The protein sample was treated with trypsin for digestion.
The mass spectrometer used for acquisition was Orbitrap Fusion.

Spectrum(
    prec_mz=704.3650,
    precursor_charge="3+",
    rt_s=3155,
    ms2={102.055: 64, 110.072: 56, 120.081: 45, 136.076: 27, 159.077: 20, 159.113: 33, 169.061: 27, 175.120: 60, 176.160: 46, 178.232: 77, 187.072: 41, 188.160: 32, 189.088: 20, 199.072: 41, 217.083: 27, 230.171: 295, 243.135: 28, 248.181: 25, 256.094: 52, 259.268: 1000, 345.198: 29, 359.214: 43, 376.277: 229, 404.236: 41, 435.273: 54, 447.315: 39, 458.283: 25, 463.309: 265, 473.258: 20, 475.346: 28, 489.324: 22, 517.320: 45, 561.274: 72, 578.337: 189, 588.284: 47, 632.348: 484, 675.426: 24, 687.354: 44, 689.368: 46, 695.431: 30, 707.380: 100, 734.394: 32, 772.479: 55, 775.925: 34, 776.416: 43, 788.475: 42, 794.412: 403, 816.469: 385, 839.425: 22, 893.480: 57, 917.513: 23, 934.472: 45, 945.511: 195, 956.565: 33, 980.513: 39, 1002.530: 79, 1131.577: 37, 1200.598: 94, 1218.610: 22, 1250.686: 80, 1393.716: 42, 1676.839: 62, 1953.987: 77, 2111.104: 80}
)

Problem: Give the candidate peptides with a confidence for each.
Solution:
- [+229.1629]-SSIDALEGESVSEDSK[+229.1629] (very strong)

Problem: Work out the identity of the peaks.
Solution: 632.348 is b4, 794.412 is y5, 816.469 is b6, 230.171 is whole tag, 463.309 is y2, 376.277 is y1, 945.511 is b7, 578.337 is y3, 707.380 is y4, 1200.598 is b10-H2O, 1002.530 is b8, 102.055 is E immonium, 893.480 is y6, 689.368 is y4-H2O, 517.320 is b3, 788.475 is a6, 404.236 is b2, 199.072 is internal-ES-H2O, 187.072 is internal-DA, 980.513 is y7, 1131.577 is b9, 243.135 is internal-LE, 217.083 is internal-ES, 917.513 is a7, 1218.610 is b10, 489.324 is a3, 159.077 is internal-DA-CO, 189.088 is internal-ES-CO

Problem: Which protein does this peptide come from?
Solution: Teichuronic acid biosynthesis protein TuaF (tuaF, O32269), residues 144 to 159.